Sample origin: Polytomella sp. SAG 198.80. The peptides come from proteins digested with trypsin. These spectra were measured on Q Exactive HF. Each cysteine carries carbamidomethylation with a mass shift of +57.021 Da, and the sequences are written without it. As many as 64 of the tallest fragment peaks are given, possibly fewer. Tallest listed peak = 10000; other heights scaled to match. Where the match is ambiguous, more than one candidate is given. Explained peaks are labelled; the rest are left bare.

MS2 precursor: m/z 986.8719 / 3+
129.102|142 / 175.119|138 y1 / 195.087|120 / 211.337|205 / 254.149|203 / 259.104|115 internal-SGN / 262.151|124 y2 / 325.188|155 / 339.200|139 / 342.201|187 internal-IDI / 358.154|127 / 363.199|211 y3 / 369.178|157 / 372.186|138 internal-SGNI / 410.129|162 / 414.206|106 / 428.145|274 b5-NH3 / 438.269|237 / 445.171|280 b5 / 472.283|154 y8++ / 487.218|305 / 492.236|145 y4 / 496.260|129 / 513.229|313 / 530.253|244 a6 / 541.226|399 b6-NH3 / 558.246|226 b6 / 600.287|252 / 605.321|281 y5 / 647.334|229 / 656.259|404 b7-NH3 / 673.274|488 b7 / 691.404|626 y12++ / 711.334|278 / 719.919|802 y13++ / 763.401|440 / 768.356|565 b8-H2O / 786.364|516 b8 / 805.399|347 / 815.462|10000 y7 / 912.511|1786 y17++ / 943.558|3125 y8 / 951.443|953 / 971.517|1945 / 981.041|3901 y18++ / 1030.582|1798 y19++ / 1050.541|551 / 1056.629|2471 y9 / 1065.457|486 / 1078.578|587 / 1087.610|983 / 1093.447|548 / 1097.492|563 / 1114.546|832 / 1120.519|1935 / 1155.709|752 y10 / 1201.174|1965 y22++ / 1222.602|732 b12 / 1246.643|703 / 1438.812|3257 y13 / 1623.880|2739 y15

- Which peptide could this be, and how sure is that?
  1. ADSGNIDILVHSLANGPEVIKPLLETSR | secure, 99%

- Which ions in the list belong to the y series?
  y1, y2, y3, y4, y5, y7, y8, y9, y10, y12, y13, y15, y17, y18, y19 and y22.